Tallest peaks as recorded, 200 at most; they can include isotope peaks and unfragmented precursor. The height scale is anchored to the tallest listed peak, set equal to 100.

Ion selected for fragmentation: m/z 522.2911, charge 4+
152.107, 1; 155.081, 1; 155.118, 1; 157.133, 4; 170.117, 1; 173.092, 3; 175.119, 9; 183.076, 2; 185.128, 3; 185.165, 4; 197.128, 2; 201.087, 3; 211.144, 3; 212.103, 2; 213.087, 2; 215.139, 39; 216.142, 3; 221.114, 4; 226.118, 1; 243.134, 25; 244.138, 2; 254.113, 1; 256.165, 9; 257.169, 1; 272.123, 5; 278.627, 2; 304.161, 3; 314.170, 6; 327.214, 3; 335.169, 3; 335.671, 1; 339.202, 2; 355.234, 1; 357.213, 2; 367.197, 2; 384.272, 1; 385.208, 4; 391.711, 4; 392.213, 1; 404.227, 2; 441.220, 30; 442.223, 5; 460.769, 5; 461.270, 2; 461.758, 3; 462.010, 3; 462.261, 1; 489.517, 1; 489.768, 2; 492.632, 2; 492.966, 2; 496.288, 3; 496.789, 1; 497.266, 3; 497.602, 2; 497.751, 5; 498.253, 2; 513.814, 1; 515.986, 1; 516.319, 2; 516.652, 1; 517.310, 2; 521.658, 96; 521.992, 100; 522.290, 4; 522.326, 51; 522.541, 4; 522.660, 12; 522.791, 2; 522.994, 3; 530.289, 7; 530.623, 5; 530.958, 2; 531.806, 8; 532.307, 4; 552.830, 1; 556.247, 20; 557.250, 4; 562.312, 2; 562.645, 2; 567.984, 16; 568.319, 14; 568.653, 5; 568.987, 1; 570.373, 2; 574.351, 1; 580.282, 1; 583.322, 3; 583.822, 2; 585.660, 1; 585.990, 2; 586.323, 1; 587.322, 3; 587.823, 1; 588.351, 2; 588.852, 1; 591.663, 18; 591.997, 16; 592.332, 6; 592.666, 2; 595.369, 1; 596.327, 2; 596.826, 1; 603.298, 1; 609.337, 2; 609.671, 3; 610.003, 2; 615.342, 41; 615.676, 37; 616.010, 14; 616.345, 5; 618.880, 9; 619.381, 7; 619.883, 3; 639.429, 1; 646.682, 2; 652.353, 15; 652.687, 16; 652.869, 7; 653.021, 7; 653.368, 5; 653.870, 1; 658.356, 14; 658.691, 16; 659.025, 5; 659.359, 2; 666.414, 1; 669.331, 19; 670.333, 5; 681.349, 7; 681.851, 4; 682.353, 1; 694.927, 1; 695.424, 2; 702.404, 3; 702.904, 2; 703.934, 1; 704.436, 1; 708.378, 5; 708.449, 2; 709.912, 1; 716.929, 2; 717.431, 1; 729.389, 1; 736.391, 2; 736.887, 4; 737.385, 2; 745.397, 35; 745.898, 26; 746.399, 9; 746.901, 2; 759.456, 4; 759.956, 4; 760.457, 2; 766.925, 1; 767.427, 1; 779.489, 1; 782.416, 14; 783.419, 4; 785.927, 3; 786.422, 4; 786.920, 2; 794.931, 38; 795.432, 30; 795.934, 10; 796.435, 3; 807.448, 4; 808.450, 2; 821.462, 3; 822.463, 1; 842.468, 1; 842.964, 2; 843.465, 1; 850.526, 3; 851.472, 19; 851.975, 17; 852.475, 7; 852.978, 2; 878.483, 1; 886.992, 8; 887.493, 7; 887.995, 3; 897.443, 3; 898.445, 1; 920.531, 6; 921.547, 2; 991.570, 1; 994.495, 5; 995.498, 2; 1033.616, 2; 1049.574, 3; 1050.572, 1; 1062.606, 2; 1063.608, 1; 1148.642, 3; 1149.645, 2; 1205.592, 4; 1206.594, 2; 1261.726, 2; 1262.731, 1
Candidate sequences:
* LEAALVKRPNPDILDHER, firm
Mods: none
Formula: C91H152N28O28
Calculated monoisotopic mass: 2085.1331 Da
Precursor mass error: +1.1 ppm
From protein: Serine/arginine repetitive matrix protein 2 (SRRM2, Q9UQ35)
Location: 45-62
Organism: Homo sapiens
Neutral mass: 2085.135 Da
Fragment assignments: internal AL-CO (157.13); internal EA-CO (173.09); y1 (175.12); internal EA-H2O (183.08); internal AL (185.13); internal EA (201.09); internal PN (212.10); internal PD (213.09); a2 (215.14); a2 isotope (216.14); y3++ (221.11); b2 (243.13); b2 isotope (244.14); internal EAA-H2O (254.11); internal AAL (256.17); internal AAL isotope (257.17); internal EAA (272.12); y4++ (278.63); y2 (304.16); b3 (314.17); y5++ (335.17); y5++ isotope (335.67); internal AALV (355.23); a4 (357.21); b4-H2O (367.20); internal VKR (384.27); b4 (385.21); y6++ (391.71); y6++ isotope (392.21); y3 (441.22); y3 isotope (442.22); y16++++ (461.76); y16++++ isotope (462.01); y16++++ 2nd isotope (462.26); y12+++ (497.27); y12+++ isotope (497.60); y8++ (497.75); y8++ isotope (498.25); parent++++ (522.29); parent++++ isotope (522.54); parent++++ 2nd isotope (522.79); y13+++ (530.29); y13+++ isotope (530.62); y13+++ 2nd isotope (530.96); y4 (556.25); y4 isotope (557.25); y14+++ (567.98); y14+++ isotope (568.32); y14+++ 2nd isotope (568.65); y14+++ 3rd isotope (568.99); y15+++ (591.66); y15+++ isotope (592.00); y15+++ 2nd isotope (592.33); y15+++ 3rd isotope (592.67); y10++ (603.30); y16+++ (615.34); y16+++ isotope (615.68); y16+++ 2nd isotope (616.01); y16+++ 3rd isotope (616.35); b12++ (652.87); b12++ isotope (653.37); b12++ 2nd isotope (653.87); y17+++ (658.36); y17+++ isotope (658.69); y17+++ 2nd isotope (659.03); y17+++ 3rd isotope (659.36); y5 (669.33); y5 isotope (670.33); y11++ (681.35); y11++ isotope (681.85); y11++ 2nd isotope (682.35); y12-H2O++ (736.39); y12-NH3++ (736.89); y12-NH3++ isotope (737.39); y12++ (745.40); y12++ isotope (745.90); y12++ 2nd isotope (746.40); y12++ 3rd isotope (746.90); y6 (782.42); y6 isotope (783.42); y13-H2O++ (785.93); y13-NH3++ (786.42); y13-NH3++ isotope (786.92); y13++ (794.93); y13++ isotope (795.43); y13++ 2nd isotope (795.93); y13++ 3rd isotope (796.44); y14-H2O++ (842.47); y14-NH3++ (842.96); y14-NH3++ isotope (843.47); y14++ (851.47); y14++ isotope (851.98); y14++ 2nd isotope (852.48); y14++ 3rd isotope (852.98); y15-NH3++ (878.48); y15++ (886.99); y15++ isotope (887.49); y15++ 2nd isotope (888.00); y7 (897.44); y7 isotope (898.45); y8 (994.50); y8 isotope (995.50); y10 (1205.59); y10 isotope (1206.59)

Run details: Sample: Homo sapiens. Recorded for this sample: strain: HEK293T; material: cells; treatment: control immunoprecipitation. The protease here was trypsin. Precursors were fragmented using HCD.